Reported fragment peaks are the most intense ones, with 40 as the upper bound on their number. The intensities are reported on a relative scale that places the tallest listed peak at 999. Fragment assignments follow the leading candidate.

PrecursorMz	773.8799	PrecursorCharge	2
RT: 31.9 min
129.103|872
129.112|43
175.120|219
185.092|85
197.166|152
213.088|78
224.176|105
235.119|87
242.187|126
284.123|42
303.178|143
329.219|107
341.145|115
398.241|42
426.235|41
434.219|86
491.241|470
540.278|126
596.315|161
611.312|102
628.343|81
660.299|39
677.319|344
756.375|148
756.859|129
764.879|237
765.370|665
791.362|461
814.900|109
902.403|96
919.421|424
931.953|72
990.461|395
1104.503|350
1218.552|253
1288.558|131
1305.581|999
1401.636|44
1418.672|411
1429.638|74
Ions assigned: 175.12: y1, 303.18: y2, 434.22: y3, 491.24: y4, 677.32: y5, 791.36: y6, 919.42: y7, 990.46: y8, 1104.50: y9, 1218.55: y10, 1305.58: y11, 1418.67: y12, 242.19: b2, 329.22: b3, 628.34: b6, 660.30: y5-NH3, 902.40: y7-NH3, 1288.56: y11-NH3, 1401.64: y12-NH3, 224.18: b2-H2O, 426.24: b4-NH3, 540.28: b5-NH3, 611.31: b6-NH3, 764.88: precursor-H2O(2+), 765.37: precursor-NH3(2+), 129.11: imm. R
Likeliest peptide: KLSNNAQNWGMQR - firm, 99%
Mods: none
Chemical formula: C64H103N23O20S
Theoretical neutral mass: 1545.7470 Da
Share of listed intensity explained: 75%
Source protein: Bifunctional 3'-phosphoadenosine 5'-phosphosulfate synthase 1 (PAPSS1, O43252)
Species: Homo sapiens

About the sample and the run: Source species: Homo sapiens. The experiment used HCD for fragmentation.